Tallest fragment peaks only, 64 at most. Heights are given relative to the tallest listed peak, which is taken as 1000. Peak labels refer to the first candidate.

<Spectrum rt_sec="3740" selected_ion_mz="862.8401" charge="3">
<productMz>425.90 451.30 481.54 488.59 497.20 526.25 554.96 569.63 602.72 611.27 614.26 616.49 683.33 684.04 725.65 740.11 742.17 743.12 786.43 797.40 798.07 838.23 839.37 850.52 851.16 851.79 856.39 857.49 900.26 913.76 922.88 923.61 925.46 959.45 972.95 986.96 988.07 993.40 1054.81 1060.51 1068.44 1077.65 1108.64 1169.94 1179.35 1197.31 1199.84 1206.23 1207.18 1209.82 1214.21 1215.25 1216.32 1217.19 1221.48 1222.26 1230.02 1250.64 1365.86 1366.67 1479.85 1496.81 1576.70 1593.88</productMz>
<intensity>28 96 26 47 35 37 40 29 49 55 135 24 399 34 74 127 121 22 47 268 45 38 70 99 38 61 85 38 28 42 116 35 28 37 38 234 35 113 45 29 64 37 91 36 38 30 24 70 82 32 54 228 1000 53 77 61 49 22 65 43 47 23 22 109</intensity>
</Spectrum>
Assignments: y1 +K(tmtpro) at 451.30, y2 +Y at 614.26, y3 +Q at 742.17, y4 +N at 856.39, y5 +H at 993.40, y5++ at 497.20, y6 +D at 1108.64, y7 +I at 1221.48, y13++ at 925.46, b2 +(tmtpro)-K(tmtpro)L at 850.52, b2++ at 425.90, b6 at 1250.64, b7 +D at 1365.86, b7++ at 683.33, b8++ +I at 740.11, b9 +D at 1593.88, b9++ at 797.40, b11++ +HN at 922.88, b12++ +Q at 986.96, b13++ +Y at 1068.44, y4-NH3 at 839.37, y3 13C at 743.12, y4 13C at 857.49, b7 13C at 1366.67
Ranking: {"(tmtpro)-K(tmtpro)LLSSLDIDHNQYK(tmtpro)": "high, 99%"}
Molecular formula: C98[13C]21H195N23[15N]6O33 | Monoisotopic mass: 2585.4999 Da | Precursor mass error: -0.5 ppm | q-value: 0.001 | Measured neutral mass: 2585.498 Da | Order not shown by the fragments: L3-L6

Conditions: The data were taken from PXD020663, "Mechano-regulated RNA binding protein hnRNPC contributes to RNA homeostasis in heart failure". Sample source (organism): Homo sapiens. For digestion, trypsin was used. Fragmentation by CID; spectra measured on Orbitrap Fusion Lumos. The fragment scans are low resolution (about ±0.5 m/z).